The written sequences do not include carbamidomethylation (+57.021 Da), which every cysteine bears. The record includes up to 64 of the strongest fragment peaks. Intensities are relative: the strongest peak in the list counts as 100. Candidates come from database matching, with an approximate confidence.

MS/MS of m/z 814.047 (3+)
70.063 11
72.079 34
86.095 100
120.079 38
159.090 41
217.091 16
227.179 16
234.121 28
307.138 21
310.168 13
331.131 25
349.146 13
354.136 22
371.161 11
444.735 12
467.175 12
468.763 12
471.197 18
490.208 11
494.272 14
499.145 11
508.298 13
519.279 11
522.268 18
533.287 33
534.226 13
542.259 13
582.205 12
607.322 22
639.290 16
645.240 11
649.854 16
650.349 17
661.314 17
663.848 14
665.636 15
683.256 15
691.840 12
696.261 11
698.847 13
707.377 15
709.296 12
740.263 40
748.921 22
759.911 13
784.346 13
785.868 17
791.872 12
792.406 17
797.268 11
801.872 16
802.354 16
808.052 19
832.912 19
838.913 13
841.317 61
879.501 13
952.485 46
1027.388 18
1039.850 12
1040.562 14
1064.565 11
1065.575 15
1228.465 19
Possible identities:
1) AALHEPYLGIFNSWTGTDCCK	good, 90%
Modifications: only the fixed ones
Chemical formula: C108H158N28O33S2
Theoretical neutral mass: 2439.0988 Da
Matched intensity: 47%
Protein match: DNA-damage-repair/toleration protein (L484_007962, W9R010)
Position in protein: 38-58
Precursor neutral mass: 2439.119 Da
Annotation: imm P at 70.063, imm L/I at 86.095, imm F at 120.079, imm W at 159.090, y2 at 307.138, b6 2+ at 310.168, y3 at 467.175, a5 at 494.272, b5 at 522.268, b10 2+ at 533.287, y4 at 582.205, b12 2+ at 663.848, y5 at 683.256, b13-NH3 2+ at 698.847, y6 at 740.263, b14-NH3 2+ at 791.872, p-H2O 3+ at 808.052, y7 at 841.317, b9 at 952.485, y8 at 1027.388, b10 at 1065.575, y10 at 1228.465

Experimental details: The specimen is from Morus alba. Experimental condition: material: suspension culture cells; extract: total protein, phenol extraction, tryptic digest. Protease used: trypsin. Instrument and fragmentation method: 6550 iFunnel Q-TOF LC/MS, CID.